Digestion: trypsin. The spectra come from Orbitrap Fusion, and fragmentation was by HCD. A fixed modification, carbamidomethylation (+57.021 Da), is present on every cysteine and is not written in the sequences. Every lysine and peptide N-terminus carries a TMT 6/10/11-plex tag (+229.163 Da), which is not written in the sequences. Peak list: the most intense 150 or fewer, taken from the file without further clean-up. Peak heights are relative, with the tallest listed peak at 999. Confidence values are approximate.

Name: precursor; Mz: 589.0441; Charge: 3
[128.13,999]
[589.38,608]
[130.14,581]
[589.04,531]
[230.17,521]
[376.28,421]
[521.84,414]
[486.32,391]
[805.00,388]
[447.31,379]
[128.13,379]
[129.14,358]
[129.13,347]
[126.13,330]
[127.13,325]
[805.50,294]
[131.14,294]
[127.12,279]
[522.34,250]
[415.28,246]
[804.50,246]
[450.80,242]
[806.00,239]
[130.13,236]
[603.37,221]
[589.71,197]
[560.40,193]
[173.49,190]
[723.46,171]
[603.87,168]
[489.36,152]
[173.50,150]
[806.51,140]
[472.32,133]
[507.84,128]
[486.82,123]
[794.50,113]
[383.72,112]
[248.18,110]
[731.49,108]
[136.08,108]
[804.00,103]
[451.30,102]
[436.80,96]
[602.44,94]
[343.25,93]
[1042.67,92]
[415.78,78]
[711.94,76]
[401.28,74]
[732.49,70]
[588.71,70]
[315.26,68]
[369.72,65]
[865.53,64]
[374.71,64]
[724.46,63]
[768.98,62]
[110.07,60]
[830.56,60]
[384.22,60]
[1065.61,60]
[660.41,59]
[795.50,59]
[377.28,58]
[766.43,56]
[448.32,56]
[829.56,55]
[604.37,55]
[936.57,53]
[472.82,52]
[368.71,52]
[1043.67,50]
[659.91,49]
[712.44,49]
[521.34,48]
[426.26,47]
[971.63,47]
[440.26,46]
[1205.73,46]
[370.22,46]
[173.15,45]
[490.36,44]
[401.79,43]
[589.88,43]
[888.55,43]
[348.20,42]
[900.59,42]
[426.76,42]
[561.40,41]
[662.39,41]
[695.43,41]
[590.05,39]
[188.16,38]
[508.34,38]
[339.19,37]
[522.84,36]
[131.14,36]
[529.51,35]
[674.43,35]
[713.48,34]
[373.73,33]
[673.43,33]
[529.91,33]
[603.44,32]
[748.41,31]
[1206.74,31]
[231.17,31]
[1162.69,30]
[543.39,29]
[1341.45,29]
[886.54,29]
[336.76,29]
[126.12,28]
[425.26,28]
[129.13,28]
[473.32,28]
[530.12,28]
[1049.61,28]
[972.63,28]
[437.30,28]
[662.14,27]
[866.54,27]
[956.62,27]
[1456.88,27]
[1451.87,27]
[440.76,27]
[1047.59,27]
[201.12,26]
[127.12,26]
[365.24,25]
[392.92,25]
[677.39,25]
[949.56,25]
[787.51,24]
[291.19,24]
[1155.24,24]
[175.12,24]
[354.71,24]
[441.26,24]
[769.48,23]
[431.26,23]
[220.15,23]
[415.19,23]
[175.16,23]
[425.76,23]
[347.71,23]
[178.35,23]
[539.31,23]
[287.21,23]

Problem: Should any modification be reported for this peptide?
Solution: None.

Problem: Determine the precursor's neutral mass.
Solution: Multiplying (m/z − 1.00728) by 3 gives a neutral mass of 1764.110 Da.

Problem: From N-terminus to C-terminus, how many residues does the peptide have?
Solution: 10 residues.

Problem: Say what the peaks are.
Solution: 126.12 reporter, 126.13 reporter, 127.12 reporter, 127.12 reporter, 127.13 reporter, 128.13 reporter, 128.13 reporter, 129.13 reporter, 129.13 reporter, 129.14 reporter, 130.13 reporter, 130.14 reporter, 131.14 reporter, 131.14 reporter, 136.08 Imm-Y, 230.17 whole tag, 231.17 whole tag 13C, 315.26 a1+, 343.25 b1+, 376.28 y1+, 377.28 y1+ 13C, 415.28 b3++, 415.78 b3++ 13C, 447.31 y2+, 448.32 y2+ 13C, 450.80 b4++, 451.30 b4++ 13C, 486.32 b5++, 486.82 b5++ 13C, 521.84 b6++, 522.34 b6++ 13C, 522.84 b6++ 13C2, 560.40 y3+, 561.40 y3+ 13C, 589.04 precursor+++, 589.38 precursor+++ 13C, 589.71 precursor+++ 13C2, 590.05 precursor+++ 13C3, 603.37 b7++, 603.87 b7++ 13C, 604.37 b7++ 13C2, 659.91 b8++, 660.41 b8++ 13C, 695.43 b9++, 711.94 y9++, 712.44 y9++ 13C, 723.46 y4+, 724.46 y4+ 13C, 794.50 y5+, 795.50 y5+ 13C, 829.56 b3+, 865.53 y6+, 866.54 y6+ 13C, 900.59 b4+, 936.57 y7+, 971.63 b5+, 972.63 b5+ 13C, 1042.67 b6+, 1043.67 b6+ 13C, 1047.59 y8-H2O+, 1065.61 y8+, 1205.73 b7+, 1206.74 b7+ 13C

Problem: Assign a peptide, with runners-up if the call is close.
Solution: IKEAAAYIAK
Match confidence: very high, 99%

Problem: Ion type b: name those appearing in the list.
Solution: b1, b3, b4, b5, b6, b7, b8 and b9.